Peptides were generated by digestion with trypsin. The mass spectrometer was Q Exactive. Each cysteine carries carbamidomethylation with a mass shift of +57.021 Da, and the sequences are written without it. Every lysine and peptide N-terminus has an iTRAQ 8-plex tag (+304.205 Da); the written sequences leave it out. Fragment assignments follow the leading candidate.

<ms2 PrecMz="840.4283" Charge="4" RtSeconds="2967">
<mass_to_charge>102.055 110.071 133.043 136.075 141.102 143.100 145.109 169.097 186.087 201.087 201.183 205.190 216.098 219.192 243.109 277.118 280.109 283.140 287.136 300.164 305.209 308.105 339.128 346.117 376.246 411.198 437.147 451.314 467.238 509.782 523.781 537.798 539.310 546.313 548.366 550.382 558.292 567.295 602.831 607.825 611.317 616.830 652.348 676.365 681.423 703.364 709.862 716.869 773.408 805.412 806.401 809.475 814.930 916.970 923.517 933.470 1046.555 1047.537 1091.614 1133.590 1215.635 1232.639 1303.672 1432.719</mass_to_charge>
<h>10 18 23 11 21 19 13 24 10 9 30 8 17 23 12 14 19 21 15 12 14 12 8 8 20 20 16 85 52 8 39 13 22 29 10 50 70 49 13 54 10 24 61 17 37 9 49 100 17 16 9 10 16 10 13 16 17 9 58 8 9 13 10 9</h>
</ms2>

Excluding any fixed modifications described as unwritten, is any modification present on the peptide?
No modification to report.

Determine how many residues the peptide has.
24 residues long.

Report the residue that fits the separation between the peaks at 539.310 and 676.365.
Gap: 137.055 | Match: histidine (H) | Residue mass: 137.059

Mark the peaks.
451.31 is y1+, 550.38 is y2+, 681.42 is y3+, 809.48 is y4+, 923.52 is y5+, 1091.61 is y7+, 546.31 is y7++, 376.25 is b1+, 539.31 is b2+, 676.37 is b3+, 805.41 is b4+, 933.47 is b5+, 467.24 is b5++, 1046.56 is b6+, 523.78 is b6++, 1133.59 is b7+, 567.30 is b7++, 1232.64 is b8+, 616.83 is b8++, 1303.67 is b9+, 652.35 is b9++, 1432.72 is b10+, 716.87 is b10++, 773.41 is b11++, 537.80 is y7-NH3++, 558.29 is b7-H2O++, 1215.64 is b8-NH3+, 607.83 is b8-H2O++, 814.93 is b12-H2O++, 141.10 is int. PA-CO, 169.10 is int. PA, 186.09 is int. NA, 201.09 is int. AE, 216.10 is int. TN, 243.11 is int. NQ, 277.12 is int. FE, 280.11 is int. CF-CO, 283.14 is int. PAN, 308.11 is int. CF, 346.12 is int. NAC, 411.20 is int. PANQ, 437.15 is int. CFE, 102.06 is immonium E, 110.07 is immonium H, 133.04 is immonium C(cam), 136.08 is immonium Y, 305.21 is cleaved tag

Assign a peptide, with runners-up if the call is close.
  AYHEQLSVAEITNACFEPANQMVK	0.99